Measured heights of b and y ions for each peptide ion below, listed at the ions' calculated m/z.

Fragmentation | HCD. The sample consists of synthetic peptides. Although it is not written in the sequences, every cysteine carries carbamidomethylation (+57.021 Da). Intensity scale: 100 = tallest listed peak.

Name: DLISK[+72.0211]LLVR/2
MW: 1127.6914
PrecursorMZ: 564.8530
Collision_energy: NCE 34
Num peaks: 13
175.119 19 y1
229.118 29 b2
274.187 10 y2
342.202 4 b3
350.739 1 y5(2+)
387.271 9 y3
394.255 3 y6(2+)
429.234 2 b4
450.797 2 y7(2+)
500.355 20 y4
700.472 18 y5
787.504 100 y6
900.588 36 y7

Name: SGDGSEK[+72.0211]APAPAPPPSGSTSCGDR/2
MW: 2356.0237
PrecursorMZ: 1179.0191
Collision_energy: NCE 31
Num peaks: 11
175.119 26 y1
347.167 12 y3
533.184 8 b6
733.300 54 b7
804.337 82 b8
839.331 4 y8
901.390 8 b9
972.427 42 b10
1140.517 100 b12
1217.521 1 y12
1237.570 10 b13

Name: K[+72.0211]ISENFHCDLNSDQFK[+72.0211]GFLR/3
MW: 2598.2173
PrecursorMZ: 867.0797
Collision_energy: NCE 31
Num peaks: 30
175.119 98 y1
201.123 38 b3(2+)
288.203 34 y2
314.207 67 b2
346.708 11 y5(2+)
401.239 26 b3
435.271 2 y3
464.730 3 b7(2+)
492.293 100 y4
530.282 10 b4
544.745 4 b8(2+)
642.323 3 y10(2+)
658.801 6 b10(2+)
692.409 39 y5
715.822 1 b11(2+)
756.378 1 y12(2+)
791.393 9 b6
816.852 12 b13(2+)
839.477 81 y6
904.923 2 y14(2+)
928.452 7 b7
954.415 5 b15(2+)
967.536 49 y7
1082.563 29 y8
1088.483 16 b8
1169.595 35 y9
1213.060 17 b19(2+)
1283.638 19 y10
1396.722 15 y11
1511.749 8 y12